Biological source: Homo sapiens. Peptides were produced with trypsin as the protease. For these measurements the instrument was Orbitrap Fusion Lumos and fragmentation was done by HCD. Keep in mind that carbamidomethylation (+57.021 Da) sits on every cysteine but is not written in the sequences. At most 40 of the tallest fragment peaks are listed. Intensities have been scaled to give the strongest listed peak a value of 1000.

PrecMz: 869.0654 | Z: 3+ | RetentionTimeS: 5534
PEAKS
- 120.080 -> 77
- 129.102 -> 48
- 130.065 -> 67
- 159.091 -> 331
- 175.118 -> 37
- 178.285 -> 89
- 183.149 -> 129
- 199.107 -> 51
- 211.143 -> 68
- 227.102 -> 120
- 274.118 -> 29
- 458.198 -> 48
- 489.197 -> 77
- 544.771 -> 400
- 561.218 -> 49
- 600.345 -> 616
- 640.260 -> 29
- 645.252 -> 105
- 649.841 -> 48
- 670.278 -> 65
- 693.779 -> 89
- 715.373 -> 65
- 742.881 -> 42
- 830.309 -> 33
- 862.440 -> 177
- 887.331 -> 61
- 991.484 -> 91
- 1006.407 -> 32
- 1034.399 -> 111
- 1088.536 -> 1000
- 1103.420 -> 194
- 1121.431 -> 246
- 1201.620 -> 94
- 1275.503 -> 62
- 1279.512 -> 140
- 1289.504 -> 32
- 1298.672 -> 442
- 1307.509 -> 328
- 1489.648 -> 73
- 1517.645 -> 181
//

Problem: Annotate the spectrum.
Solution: y1 +R at 175.118 | y5 at 600.345 | y6 +D at 715.373 | y7 +F at 862.440 | y8 +E at 991.484 | y9 +P at 1088.536 | y9++ at 544.771 | y10 +L at 1201.620 | y11 +P at 1298.672 | y11++ at 649.841 | y12++ +W at 742.881 | b4 at 458.198 | b6 +PD at 670.278 | b7 +C at 830.309 | b8 +G at 887.331 | b9 +F at 1034.399 | b10 +S at 1121.431 | b10++ at 561.218 | b11 +W at 1307.509 | b13 +PL at 1517.645 | b10-H2O at 1103.420 | b11-H2O at 1289.504 | b11-H2O++ at 645.252 | b12-H2O++ at 693.779 | a9 at 1006.407 | a11 at 1279.512 | a13 at 1489.648 | int PL-CO at 183.149 | int PE-CO at 199.107 | int PL at 211.143 | int PE at 227.102 | int SW at 274.118 | int PEFD at 489.197 | imm. F at 120.080 | imm. W at 159.091

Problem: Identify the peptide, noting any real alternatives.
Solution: DARDPDCGFSWPLPEFDPSQIR [0.99]

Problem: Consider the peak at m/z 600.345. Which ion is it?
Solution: m/z 600.345 = y5; the last 5 residues (PSQIR), charge 1+.

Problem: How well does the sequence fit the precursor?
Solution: Error +1.5 ppm vs. calculated m/z 869.0641.

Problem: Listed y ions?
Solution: y1, y5, y6, y7, y8, y9, y10, y11 and y12.